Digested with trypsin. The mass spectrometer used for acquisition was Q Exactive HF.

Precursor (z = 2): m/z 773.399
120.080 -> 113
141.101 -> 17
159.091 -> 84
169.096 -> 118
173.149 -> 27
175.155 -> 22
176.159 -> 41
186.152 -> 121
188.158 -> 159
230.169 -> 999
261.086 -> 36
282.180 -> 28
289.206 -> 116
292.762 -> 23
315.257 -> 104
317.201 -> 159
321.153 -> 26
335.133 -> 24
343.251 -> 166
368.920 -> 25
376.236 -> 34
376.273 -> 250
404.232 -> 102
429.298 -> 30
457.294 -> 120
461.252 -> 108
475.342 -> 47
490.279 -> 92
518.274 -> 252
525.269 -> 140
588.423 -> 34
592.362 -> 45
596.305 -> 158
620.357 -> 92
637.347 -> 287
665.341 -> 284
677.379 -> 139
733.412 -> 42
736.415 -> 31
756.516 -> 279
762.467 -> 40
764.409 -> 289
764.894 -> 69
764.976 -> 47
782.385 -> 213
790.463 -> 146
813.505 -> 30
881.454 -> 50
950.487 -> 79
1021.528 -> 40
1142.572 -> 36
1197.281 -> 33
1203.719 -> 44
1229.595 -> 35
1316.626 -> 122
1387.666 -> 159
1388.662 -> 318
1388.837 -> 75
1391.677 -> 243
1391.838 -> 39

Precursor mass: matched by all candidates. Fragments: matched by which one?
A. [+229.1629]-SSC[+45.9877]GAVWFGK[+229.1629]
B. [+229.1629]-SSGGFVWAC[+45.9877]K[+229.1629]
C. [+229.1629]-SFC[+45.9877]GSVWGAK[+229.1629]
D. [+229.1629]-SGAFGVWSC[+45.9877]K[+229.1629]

B fits best. In terms of matched b and y ions, the counts are 5 for A, 15 for B, 3 for C and 5 for D.

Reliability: 99%
Marked peaks: 230.169 (whole tag) | 764.409 (b6) | 637.347 (a5) | 665.341 (b5) | 518.274 (b4) | 376.273 (y1) | 782.385 (y4) | 317.201 (b1) | 596.305 (y3) | 525.269 (y2) | 289.206 (a1) | 120.080 (imm(F)) | 461.252 (b3) | 404.232 (b2) | 490.279 (a4) | 159.091 (imm(W)) | 950.487 (b7) | 881.454 (y5) | 1021.528 (b8) | 1142.572 (y8) | 1229.595 (y9) | 376.236 (a2) | 736.415 (a6)